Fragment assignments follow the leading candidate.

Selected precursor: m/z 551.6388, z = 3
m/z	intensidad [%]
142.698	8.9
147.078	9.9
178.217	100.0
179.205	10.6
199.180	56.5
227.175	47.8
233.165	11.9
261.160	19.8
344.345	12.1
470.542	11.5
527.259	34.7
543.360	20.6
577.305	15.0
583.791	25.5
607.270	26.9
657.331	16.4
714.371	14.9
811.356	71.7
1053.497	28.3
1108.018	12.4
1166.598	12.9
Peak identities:
y5	607.270
y7 +GF	811.356
y8 +K[+114.0429]	1053.497
y8^2	527.259
y9 +L	1166.598
y9^2	583.791
y10^2 +F	657.331
b2 +LL	227.175
a2	199.180
int(LF-CO)	233.165
int(LF)	261.160
Proposed peptide: LLLFLK[+114.0429]GFSESER
P(correct): 99%
Formula: C76H121N19O22
Protein: eIF5-mimic protein 2 (BZW1, Q7L1Q6)
Protein positions: 135-147
Taxon: Homo sapiens
Neutral mass: 1651.895 Da

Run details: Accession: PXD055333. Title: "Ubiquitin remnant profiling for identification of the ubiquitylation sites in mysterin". Biological source: Homo sapiens. Digested with trypsin. Acquisition details: instrument Orbitrap Fusion Lumos, fragmentation HCD.